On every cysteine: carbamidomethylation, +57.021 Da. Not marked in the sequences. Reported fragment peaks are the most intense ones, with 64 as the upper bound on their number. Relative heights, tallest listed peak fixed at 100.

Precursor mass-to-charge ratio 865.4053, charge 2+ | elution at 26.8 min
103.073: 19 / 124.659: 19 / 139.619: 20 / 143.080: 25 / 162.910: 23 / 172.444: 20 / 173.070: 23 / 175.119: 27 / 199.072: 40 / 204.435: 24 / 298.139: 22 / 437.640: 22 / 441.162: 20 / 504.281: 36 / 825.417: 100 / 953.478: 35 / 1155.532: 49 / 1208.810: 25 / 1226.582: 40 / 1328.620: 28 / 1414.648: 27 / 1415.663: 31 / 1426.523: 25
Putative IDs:
#1 ESVSTASDQPSHSLER, 90%
PTMs: none
Theoretical neutral mass: 1728.7915 Da
Matched intensity: 58%
Bonds covered: 7 of 15
Neutral mass: 1728.796 Da
Residues the ladder does not order: E1-V3, S4-T5, S7-D8, P10-H12, S13-E15
Marked peaks:
* 175.119 = y(1)
* 504.281 = y(4)
* 825.417 = y(7)
* 953.478 = y(8)
* 1155.532 = y(10)
* 1226.582 = y(11)
* 1414.648 = y(13)
* 199.072 = b(2)-H2O
* 298.139 = b(3)-H2O
* 1415.663 = y(13) isotope

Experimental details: Derived from Homo sapiens. Biopsies homogenised in RIPA with inhibitors; pools of five per outcome separated by SDS-PAGE, lanes cut into horizontal slices, in-gel reduction, alkylation and trypsin digestion; nano-UHPLC-MS/MS on Q Exactive HF, label-free. Conditions of this sample: run type: fraction series; material: kidney cortex biopsy, pooled; fraction: gel slice 06. Digestion protease: trypsin. Instrument = Q Exactive HF.